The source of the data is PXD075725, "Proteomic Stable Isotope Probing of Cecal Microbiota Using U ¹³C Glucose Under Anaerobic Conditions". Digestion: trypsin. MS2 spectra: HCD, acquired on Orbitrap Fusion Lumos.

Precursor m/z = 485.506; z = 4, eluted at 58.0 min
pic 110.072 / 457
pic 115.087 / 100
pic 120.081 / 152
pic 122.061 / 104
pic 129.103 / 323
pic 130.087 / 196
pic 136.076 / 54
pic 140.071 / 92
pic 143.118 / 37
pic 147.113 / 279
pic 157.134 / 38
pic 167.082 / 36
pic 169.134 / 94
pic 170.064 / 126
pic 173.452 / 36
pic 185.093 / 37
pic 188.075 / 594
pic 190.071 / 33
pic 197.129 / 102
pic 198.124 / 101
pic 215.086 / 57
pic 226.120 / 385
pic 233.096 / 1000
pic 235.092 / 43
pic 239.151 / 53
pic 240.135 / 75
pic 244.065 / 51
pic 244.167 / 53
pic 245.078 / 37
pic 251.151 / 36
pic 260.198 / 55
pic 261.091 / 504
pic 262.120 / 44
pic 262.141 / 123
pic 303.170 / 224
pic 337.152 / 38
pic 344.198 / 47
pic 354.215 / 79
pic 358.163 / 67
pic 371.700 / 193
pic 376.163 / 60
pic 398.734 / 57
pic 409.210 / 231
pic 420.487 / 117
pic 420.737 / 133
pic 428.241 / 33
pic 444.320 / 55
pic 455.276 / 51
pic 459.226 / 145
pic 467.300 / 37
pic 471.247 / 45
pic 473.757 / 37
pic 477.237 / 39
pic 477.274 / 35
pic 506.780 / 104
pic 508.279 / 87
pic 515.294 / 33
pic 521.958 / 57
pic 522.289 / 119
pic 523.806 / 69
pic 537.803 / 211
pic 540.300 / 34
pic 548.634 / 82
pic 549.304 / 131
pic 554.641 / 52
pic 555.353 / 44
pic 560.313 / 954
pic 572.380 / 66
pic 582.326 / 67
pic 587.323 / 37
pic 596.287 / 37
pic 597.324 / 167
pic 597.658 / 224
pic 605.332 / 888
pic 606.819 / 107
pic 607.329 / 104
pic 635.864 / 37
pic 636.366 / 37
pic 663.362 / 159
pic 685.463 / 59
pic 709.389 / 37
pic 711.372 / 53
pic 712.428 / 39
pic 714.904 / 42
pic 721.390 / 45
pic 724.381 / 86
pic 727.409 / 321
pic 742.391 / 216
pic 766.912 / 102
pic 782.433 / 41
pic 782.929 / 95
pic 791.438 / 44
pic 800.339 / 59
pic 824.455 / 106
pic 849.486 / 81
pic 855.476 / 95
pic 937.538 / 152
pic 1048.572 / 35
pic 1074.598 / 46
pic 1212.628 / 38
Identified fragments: 147.113 y1 | 262.141 y2 | 409.210 y3 | 508.279 y4 | 605.332 y5 | 303.170 y5^2+ | 742.391 y6 | 371.700 y6^2+ | 855.476 y7 | 428.241 y7^2+ | 549.304 y9^2+ | 1212.628 y10 | 606.819 y10^2+ | 663.362 y11^2+ | 727.409 y12^2+ | 791.438 y13^2+ | 560.313 y14^3+ | 420.487 y14^4+ | 261.091 b2 | 129.103 y1-H2O | 130.087 y1-NH3 | 587.323 y5-H2O | 724.381 y6-H2O | 540.300 y9-H2O^2+ | 782.433 y13-H2O^2+ | 782.929 y13-NH3^2+ | 596.287 b5-H2O | 233.096 a2 | 169.134 PV-CO internal | 197.129 PV internal | 198.124 PQ-CO internal | 226.120 PQ internal | 245.078 DE internal | 251.151 LH internal | 344.198 PVF internal | 354.215 PQK internal | 358.163 LDE internal | 459.226 PVFD internal | 467.300 PQKL internal | 471.247 LDEL internal | 582.326 PQKLD internal | 711.372 PQKLDE internal | 110.072 imm(H) | 120.081 imm(F) | 420.737 y14^4+ iso1
Candidate sequences: {"MEPQKLDELLHPVFDK": "99%"}
Elemental formula: C88H139N21O26S
Theoretical neutral mass: 1937.9921 Da
Matched intensity: 67%
Stretches of unproven order: M1-E2, E8-L9